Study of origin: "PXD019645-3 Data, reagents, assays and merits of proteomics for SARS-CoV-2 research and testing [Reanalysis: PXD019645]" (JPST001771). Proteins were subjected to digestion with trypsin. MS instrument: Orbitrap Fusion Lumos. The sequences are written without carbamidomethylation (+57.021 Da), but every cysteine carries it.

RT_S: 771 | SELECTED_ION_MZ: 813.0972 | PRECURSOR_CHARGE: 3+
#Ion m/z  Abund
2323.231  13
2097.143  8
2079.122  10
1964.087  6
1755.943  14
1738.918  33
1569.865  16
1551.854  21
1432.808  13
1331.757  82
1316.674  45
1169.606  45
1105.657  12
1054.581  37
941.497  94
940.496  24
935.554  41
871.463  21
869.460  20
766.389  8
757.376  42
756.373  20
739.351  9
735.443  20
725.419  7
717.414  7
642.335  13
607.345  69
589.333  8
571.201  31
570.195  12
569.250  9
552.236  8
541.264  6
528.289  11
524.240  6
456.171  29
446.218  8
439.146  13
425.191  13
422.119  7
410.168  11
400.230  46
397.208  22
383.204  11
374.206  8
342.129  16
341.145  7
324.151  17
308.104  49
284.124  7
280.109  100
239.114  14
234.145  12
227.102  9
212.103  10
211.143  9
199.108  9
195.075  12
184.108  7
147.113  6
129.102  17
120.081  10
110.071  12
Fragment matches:
y1 +K 147.113
y2 +S 234.145
y3 +Y 397.208
y3(2+) 199.108
y5 +PL 607.345
y6 +K 735.443
y8 +SI 935.554
y10 +GI 1105.657
y12 +PE 1331.757
y13 +T 1432.808
y14 +H 1569.865
y15 +W 1755.943
y18 +DLI 2097.143
y20 +PE 2323.231
b2 +NP 212.103
b3 +E 341.145
b4 +D 456.171
y1-H2O 129.102
y5-H2O 589.333
y14-H2O 1551.854
y15-NH3 1738.918
y17-H2O 1964.087
y18-H2O 2079.122
b2-NH3 195.075
b4-NH3 439.146
a2 184.108
internal-PL 211.143
internal-PE 227.102
internal-HT 239.114
internal-PEG 284.124
internal-PED 342.129
internal-PLY 374.206
internal-WHT 425.191
H immonium 110.071
Hits:
- NPEDLIWHTPEGISIKPLYSK | 99%
Mods: none
Bonds covered: 15 of 20
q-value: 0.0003
Neutral mass: 2436.270 Da
Stretches of unproven order: P10-E11, G12-I13, S14-I15, P17-L18